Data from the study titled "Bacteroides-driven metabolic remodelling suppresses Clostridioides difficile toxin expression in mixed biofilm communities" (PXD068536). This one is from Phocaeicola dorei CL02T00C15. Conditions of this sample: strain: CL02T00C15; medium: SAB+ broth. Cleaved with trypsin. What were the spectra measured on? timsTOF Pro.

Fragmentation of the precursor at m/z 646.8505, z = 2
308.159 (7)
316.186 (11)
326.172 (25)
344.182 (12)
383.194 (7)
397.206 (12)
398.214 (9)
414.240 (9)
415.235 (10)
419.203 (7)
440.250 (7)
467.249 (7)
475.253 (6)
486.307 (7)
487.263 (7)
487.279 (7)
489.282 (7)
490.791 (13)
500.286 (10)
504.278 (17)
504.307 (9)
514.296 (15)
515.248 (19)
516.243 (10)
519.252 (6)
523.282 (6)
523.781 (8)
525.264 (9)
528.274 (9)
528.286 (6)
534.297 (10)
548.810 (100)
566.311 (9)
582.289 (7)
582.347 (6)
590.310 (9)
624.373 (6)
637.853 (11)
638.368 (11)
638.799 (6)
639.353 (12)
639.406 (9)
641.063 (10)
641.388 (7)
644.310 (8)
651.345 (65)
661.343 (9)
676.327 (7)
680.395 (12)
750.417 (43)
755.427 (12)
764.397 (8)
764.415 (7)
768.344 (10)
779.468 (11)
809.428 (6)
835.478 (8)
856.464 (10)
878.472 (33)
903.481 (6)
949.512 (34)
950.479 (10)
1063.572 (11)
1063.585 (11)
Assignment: ETLAQVFTEVR 98%
Elemental formula: C57H93N15O19
Monoisotopic mass: 1291.6772 Da
Backbone bonds with an ion: 5 of 10
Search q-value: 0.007
Order not shown by the fragments: E1-L3, T8-R11
Ion assignments: y4 at 504.278; y5 at 651.345; y5(2+) at 326.172; y6 at 750.417; y7 at 878.472; y8 at 949.512; y8(2+) at 475.253; b3 at 344.182; y9-NH3(2+) at 523.282; b4-H2O at 397.206; b5-H2O at 525.264; a3 at 316.186; y9-NH3(2+) 13C at 523.781